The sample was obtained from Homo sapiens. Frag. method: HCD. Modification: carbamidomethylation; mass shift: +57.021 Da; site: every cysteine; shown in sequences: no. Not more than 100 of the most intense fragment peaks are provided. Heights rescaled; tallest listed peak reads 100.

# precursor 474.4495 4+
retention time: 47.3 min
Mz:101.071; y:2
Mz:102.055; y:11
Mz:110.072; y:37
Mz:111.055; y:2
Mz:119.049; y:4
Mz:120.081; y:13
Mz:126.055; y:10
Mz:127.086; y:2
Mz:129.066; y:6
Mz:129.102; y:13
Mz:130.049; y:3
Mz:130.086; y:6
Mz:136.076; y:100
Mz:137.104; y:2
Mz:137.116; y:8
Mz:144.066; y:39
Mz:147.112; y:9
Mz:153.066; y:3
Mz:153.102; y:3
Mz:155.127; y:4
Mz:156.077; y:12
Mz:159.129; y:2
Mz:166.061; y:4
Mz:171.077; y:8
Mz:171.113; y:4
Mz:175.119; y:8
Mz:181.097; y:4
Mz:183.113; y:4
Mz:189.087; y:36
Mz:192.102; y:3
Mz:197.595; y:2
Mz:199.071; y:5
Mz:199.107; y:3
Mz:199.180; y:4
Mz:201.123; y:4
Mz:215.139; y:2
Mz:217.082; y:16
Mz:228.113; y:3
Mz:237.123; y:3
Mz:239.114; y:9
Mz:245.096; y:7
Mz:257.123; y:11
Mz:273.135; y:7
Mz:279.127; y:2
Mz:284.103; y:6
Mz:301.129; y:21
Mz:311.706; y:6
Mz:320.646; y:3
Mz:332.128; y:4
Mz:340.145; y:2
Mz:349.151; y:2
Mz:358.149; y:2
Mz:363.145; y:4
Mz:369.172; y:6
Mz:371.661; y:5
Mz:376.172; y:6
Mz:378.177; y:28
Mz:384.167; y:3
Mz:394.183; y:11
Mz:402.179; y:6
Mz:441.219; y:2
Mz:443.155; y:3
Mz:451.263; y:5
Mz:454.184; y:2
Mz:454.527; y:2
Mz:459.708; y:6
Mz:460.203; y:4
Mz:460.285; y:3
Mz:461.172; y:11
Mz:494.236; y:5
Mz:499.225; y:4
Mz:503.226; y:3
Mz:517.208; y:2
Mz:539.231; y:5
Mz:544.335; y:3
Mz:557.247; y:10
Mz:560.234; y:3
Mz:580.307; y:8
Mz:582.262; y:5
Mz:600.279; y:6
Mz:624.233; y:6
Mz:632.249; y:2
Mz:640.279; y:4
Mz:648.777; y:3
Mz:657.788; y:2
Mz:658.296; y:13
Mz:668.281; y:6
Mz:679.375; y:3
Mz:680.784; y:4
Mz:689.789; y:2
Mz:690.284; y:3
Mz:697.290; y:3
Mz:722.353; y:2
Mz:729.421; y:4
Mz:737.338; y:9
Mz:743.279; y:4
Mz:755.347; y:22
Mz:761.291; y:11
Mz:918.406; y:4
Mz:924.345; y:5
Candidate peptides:
* DTYHPM(+15.99)SEYPTYHTH: 99%
PTMs: oxidation on M6
Error: +3.2 ppm
Matched intensity: 65%
Cleavages seen: 10 of 14
From protein: Mucin-1 (MUC1, P15941)
Protein positions: 1201-1215
Order taken from the database: D1-T2, Y3-H4, P5-M6, S7-E8
Annotated peaks: [(136.076, "Y immonium"), (110.072, "H immonium"), (189.087, "a2"), (378.177, "y6(2+)"), (755.347, "y6"), (301.129, "int(YH)"), (217.082, "b2"), (658.296, "y5"), (156.077, "y1"), (102.055, "E immonium"), (461.172, "int(PM(+15.99)SE)"), (257.123, "y2"), (761.291, "b6"), (394.183, "y3"), (557.247, "y4"), (737.338, "y6-H2O"), (239.114, "y2-H2O"), (245.096, "int(PM(+15.99))"), (273.135, "int(YH-CO)"), (129.066, "y2(2+)"), (402.179, "int(TYH)"), (624.233, "int(PM(+15.99)SEY)"), (376.172, "y3-H2O"), (600.279, "int(PTYHT)"), (369.172, "y6-H2O(2+)"), (459.708, "y7(2+)"), (199.071, "b2-H2O"), (539.231, "y4-H2O"), (743.279, "b6-H2O"), (181.097, "int(PT-H2O)"), (332.128, "int(PM(+15.99)S)"), (640.279, "y5-H2O"), (680.784, "y11-H2O(2+)"), (171.113, "int(PT-CO)"), (918.406, "y7"), (199.107, "int(PT)"), (503.226, "int(TYHT)"), (560.234, "y13(3+)"), (697.290, "b6-CH4SO"), (384.167, "int(TYH-H2O)"), (320.646, "y5-H2O(2+)"), (517.208, "b4"), (197.595, "y3(2+)"), (689.789, "y11(2+)"), (279.127, "y4(2+)"), (657.788, "y11-CH4SO(2+)")]